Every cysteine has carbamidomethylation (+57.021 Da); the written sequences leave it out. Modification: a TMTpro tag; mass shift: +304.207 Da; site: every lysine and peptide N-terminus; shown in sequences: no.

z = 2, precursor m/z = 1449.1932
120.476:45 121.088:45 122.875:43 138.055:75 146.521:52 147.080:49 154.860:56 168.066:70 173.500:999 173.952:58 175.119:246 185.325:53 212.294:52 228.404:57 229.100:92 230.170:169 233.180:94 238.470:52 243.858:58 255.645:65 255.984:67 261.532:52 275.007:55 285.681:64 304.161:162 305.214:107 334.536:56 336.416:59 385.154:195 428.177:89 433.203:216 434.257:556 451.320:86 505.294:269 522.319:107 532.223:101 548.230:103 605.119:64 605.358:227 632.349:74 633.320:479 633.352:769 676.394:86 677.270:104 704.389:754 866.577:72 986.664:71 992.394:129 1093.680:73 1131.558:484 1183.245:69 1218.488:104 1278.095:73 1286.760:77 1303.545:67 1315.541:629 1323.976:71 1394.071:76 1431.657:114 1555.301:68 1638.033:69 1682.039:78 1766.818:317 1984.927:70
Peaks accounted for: 175.119 = y1 +R | 304.161 = y2 +E | 433.203 = y3 +E | 548.230 = y4 +D | 677.270 = y5 +E | 992.394 = y7 +WE | 1218.488 = y9 +PE | 1315.541 = y10 +P | 1766.818 = y15 | 434.257 = b1 +E | 505.294 = b2 +A | 633.352 = b3 +Q | 704.389 = b4 +A | 1131.558 = b9 | 605.358 = a3 | 676.394 = a4 | 428.177 = PTGGD internal | 305.214 = intact tag
Peptide: EAQAPTGGDPAGLLPPEWEEDEER [firm]
Modified residues: only the fixed ones; Calculated mass: 2896.3688 Da; Error: +1.1 ppm; Explained intensity: 53%; Cleavages seen: 13 of 23; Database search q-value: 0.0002; Observed mass: 2896.372 Da; Order not shown by the fragments: P5-D9, P10-L14, P16-E17, W18-E19

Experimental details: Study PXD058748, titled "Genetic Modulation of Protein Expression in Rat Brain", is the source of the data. The biological material was derived from Rattus norvegicus. Experimental condition: material: whole brain. Protease for the digest: trypsin. Mass spectrometer Orbitrap Fusion, fragmentation HCD.